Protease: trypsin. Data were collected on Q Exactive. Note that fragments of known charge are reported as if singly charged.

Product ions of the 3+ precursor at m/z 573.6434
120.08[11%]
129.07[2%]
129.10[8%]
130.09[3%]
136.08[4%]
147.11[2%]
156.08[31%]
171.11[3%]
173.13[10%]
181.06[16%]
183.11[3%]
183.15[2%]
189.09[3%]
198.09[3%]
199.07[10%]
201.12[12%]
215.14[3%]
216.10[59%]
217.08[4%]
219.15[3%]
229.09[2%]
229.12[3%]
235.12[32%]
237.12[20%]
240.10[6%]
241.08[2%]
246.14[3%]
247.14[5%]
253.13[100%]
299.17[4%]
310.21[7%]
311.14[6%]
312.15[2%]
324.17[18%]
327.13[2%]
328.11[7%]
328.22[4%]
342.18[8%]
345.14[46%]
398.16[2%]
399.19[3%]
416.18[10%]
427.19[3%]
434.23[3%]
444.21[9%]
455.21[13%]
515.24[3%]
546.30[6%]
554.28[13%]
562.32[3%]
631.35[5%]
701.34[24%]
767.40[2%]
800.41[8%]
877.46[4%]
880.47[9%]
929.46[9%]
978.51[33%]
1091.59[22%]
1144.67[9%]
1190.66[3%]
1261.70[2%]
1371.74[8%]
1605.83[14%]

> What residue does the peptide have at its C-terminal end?
Lysine, i.e. K.

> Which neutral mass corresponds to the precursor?
That works out to 1717.908 Da: (m/z − 1.00728) × 3.

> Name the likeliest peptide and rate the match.
ISEQAVITSDIKDATK 0.99

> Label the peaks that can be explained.
129.10 y1-H2O, 130.09 y1-NH3, 147.11 y1, 173.13 a2, 183.11 b2-H2O, 201.12 b2, 312.15 b3-H2O, 434.23 y4, 546.30 y10^2, 562.32 y5, 631.35 y12^2, 877.46 y8, 978.51 y9, 1091.59 y10, 1190.66 y11, 1261.70 y12, 1371.74 y13-H2O, 1605.83 y15

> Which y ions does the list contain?
y1, y4, y5, y8, y9, y10, y11, y12 and y15.

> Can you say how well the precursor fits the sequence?
theoretical_mz=573.6439; error=-0.8 ppm.

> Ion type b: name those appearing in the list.
b2.